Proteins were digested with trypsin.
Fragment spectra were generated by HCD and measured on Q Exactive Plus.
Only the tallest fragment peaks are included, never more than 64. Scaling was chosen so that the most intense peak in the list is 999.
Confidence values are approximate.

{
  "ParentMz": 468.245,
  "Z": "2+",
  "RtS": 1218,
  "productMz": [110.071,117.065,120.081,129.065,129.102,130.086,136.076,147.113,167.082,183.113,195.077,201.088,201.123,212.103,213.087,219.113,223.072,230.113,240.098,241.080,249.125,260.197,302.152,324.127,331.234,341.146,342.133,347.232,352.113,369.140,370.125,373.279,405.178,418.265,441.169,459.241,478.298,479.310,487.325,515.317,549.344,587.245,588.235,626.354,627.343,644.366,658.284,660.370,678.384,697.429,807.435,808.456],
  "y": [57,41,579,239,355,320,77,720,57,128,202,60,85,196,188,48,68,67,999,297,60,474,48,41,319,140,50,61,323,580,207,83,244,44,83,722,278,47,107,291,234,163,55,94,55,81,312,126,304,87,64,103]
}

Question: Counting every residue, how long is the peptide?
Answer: Peptide length = 8 residues.

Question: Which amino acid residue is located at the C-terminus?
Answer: Lysine, K.

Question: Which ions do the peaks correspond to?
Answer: 120.08: immonium F | 129.10: y_1-H2O | 130.09: y_1-NH3 | 147.11: y_1 | 201.09: int(EA) | 219.11: int(AF) | 230.11: a_2 | 240.10: b_2-H2O | 241.08: b_2-NH3 | 260.20: y_2 | 331.23: y_3 | 369.14: b_3-H2O | 370.13: b_3-NH3 | 441.17: b_4-NH3 | 459.24: prec-H2O^2+ | 478.30: y_4 | 549.34: y_5 | 587.25: b_5-H2O | 588.24: b_5-NH3 | 658.28: b_6-H2O | 660.37: y_6-H2O | 678.38: y_6 | 807.44: y_7

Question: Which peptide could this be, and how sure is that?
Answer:
1) QEEAFALK (99%)

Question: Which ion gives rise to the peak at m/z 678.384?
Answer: Assignment for m/z 678.384: y_6, i.e. the last 6 residues (EAFALK), charge 1+.